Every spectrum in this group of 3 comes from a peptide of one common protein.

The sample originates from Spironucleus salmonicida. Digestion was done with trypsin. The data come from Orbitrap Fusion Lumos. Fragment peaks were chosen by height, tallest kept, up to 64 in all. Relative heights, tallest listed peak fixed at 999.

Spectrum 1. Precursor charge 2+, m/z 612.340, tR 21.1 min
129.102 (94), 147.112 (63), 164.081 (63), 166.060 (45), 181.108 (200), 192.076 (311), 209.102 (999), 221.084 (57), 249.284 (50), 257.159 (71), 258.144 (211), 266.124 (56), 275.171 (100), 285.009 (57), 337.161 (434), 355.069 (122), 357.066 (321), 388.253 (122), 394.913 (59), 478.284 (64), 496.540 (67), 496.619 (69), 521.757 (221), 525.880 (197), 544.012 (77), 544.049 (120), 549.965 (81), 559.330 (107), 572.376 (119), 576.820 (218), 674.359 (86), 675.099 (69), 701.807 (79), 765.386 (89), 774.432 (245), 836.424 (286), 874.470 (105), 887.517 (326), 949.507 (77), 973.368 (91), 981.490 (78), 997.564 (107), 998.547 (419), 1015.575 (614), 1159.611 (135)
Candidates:
1. AHQLSDLALQK: 99%
Marked peaks: 129.10 y1-H2O, 147.11 y1, 181.11 a2, 209.10 b2, 257.16 y2-H2O, 258.14 y2-NH3, 266.12 int. HQ, 275.17 y2, 337.16 b3, 388.25 y3, 572.38 y5, 576.82 y10 2+, 765.39 b7, 774.43 y7, 836.42 b8, 887.52 y8, 949.51 b9, 997.56 y9-H2O, 998.55 y9-NH3, 1015.58 y9

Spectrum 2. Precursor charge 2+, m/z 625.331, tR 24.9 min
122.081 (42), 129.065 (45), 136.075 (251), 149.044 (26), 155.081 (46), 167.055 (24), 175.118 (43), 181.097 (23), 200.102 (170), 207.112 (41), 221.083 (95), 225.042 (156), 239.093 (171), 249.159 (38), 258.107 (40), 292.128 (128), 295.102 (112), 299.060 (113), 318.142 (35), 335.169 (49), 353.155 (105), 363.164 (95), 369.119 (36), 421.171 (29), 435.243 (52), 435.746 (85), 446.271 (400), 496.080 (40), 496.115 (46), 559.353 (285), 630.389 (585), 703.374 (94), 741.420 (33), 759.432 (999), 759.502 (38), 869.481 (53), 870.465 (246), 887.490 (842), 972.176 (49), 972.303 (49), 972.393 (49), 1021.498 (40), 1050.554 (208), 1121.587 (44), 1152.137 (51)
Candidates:
1. GAAYQEAISLAR: 99%
Marked peaks: 129.07 b2, 136.08 imm(Y), 175.12 y1, 200.10 b3, 258.11 int. QE, 292.13 int. YQ, 335.17 a4, 363.16 b4, 421.17 int. YQE, 435.24 y8-H2O 2+, 446.27 y4, 559.35 y5, 630.39 y6, 741.42 y7-H2O, 759.43 y7, 869.48 y8-H2O, 870.47 y8-NH3, 887.49 y8, 1050.55 y9, 1121.59 y10

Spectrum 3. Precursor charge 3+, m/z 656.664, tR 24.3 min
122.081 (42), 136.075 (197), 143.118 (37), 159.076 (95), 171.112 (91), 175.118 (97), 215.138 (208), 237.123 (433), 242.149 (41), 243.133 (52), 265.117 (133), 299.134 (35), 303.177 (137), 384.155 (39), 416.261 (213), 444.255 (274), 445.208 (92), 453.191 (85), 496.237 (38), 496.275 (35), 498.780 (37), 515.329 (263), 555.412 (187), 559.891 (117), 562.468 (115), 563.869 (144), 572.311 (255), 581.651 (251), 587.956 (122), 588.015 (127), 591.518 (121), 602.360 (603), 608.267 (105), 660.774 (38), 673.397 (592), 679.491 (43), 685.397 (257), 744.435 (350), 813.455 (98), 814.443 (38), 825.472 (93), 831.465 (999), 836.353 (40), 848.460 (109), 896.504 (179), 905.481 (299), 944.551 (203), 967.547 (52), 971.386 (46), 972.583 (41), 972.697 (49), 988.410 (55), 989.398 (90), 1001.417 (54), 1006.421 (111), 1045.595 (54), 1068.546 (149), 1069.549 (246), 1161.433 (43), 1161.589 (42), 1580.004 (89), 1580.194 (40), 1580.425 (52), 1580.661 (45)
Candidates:
1. TYNTQNNSTISAASVLQR: 99%
Marked peaks: 136.08 imm(Y), 159.08 int. SA, 175.12 y1, 215.14 int. TI, 237.12 a2, 242.15 int. LQ, 265.12 b2, 303.18 y2, 416.26 y3, 515.33 y4, 602.36 y5, 608.27 b5, 673.40 y6, 744.44 y7, 813.46 y8-H2O, 814.44 y8-NH3, 831.47 y8, 836.35 b7, 944.55 y9, 1006.42 b9-H2O, 1045.60 y10
Probably mixed in: ELYGYIQPATR, 2+, precursor 655.84. Ions: 243.13 b2, 444.26 y4, 572.31 y5, 685.40 y6, 848.46 y7, 905.48 y8, 1068.55 y9

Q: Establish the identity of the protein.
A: Intraflagellar transport protein 172 (SS50377_13884, V6LNU0).